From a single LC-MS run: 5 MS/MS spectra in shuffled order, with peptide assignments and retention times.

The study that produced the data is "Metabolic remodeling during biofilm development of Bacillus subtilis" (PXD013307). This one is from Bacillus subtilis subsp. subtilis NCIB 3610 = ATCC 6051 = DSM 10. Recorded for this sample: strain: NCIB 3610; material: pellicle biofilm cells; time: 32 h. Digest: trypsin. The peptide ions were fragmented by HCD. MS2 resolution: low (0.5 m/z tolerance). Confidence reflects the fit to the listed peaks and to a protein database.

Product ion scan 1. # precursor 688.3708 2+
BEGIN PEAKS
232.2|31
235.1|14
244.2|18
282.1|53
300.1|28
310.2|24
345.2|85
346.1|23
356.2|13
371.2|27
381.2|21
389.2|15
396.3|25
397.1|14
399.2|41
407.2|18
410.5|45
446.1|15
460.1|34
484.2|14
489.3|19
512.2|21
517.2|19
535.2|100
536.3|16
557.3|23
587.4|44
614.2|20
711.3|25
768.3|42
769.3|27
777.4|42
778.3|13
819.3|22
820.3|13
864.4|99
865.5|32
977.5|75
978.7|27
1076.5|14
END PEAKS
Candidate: DSPVLSGGKPGPHK [almost certain]
Peak identities: {"282.1": "b3-H2O+", "300.1": "b3+", "371.2": "a4+", "381.2": "y3+", "389.2": "y8++", "399.2": "b4+", "484.2": "a5+", "489.3": "y10++ or b11-H2O++", "512.2": "b5+", "517.2": "y5-H2O+", "535.2": "y5+", "536.3": "y5+ 13C", "587.4": "y12++", "777.4": "y8+", "778.3": "y8+ 13C", "864.4": "y9+", "865.5": "y9+ 13C", "977.5": "y10+", "978.7": "y10+ 13C", "1076.5": "y11+"}
RT: 31.8 min

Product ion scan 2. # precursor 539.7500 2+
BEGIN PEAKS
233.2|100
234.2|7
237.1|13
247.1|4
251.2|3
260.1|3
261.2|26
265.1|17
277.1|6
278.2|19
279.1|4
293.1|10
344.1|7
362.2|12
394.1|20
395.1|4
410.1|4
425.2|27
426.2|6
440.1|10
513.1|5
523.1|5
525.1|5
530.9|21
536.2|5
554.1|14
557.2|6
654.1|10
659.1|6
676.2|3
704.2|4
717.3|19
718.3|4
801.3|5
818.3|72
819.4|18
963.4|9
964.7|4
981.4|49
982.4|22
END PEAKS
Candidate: PYTYEFMK [almost certain]
Peak identities: {"233.2": "a2+", "260.1": "y2-H2O+", "261.2": "b2+", "278.2": "y2+", "344.1": "b3-H2O+", "362.2": "b3+", "425.2": "y3+", "426.2": "y3+ 13C", "525.1": "b4+", "530.9": "parent-H2O++", "536.2": "y4-H2O+", "554.1": "y4+", "654.1": "b5+", "717.3": "y5+", "718.3": "y5+ 13C", "818.3": "y6+", "819.4": "y6+ 13C", "963.4": "y7-H2O+", "981.4": "y7+", "982.4": "y7+ 13C"}
RT: 35.7 min

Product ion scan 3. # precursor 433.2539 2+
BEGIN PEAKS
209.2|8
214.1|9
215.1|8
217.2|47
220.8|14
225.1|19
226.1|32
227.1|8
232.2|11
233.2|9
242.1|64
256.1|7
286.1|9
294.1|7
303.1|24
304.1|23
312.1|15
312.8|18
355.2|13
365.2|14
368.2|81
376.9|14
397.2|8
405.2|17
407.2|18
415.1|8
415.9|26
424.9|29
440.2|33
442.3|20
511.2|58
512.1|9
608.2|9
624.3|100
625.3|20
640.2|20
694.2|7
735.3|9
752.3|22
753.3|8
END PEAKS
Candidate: IQLAHAGR [almost certain]
Peak identities: {"214.1": "a2+", "220.8": "y4++", "225.1": "b2-NH3+", "242.1": "b2+", "256.1": "y5++", "286.1": "y3-NH3+", "303.1": "y3+", "312.8": "y6++", "355.2": "b3+", "376.9": "y7++", "440.2": "y4+", "511.2": "y5+", "512.1": "y5+ 13C", "624.3": "y6+", "625.3": "y6+ 13C", "735.3": "y7-NH3+", "752.3": "y7+", "753.3": "y7+ 13C"}
RT: 28.4 min

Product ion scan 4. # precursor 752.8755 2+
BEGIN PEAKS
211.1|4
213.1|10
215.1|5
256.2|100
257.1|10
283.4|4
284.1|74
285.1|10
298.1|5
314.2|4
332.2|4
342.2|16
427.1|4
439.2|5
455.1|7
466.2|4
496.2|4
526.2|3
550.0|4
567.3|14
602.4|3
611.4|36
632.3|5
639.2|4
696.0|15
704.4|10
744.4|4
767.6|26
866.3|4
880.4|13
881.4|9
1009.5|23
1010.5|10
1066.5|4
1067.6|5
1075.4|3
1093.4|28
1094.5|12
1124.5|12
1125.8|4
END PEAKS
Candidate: PWPDELAETYRK [almost certain]
Peak identities: {"256.2": "a2+", "284.1": "b2+", "466.2": "y3+", "496.2": "b4+", "567.3": "y4+", "602.4": "y10-H2O++", "611.4": "y10++", "704.4": "y11++", "767.6": "y6+", "880.4": "y7+", "881.4": "y7+ 13C", "1009.5": "y8+", "1010.5": "y8+ 13C", "1124.5": "y9+"}
RT: 44.9 min

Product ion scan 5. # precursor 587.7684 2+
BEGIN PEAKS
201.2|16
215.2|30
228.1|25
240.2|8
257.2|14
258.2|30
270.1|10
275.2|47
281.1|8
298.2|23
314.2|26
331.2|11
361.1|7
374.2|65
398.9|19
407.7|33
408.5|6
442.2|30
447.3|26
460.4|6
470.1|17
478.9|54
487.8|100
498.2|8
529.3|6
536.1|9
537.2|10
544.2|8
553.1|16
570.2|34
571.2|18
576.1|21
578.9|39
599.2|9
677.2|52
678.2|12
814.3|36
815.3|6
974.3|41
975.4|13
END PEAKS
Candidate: TVC(cam)HTESGQR [almost certain]
Peak identities: {"201.2": "b2+", "361.1": "b3+", "407.7": "y7++", "447.3": "y4+", "470.1": "a4+", "487.8": "y8++", "498.2": "b4+", "537.2": "y9++", "576.1": "y5+", "578.9": "parent-H2O++", "599.2": "b5+", "677.2": "y6+", "678.2": "y6+ 13C", "814.3": "y7+", "974.3": "y8+", "975.4": "y8+ 13C"}
RT: 15.9 min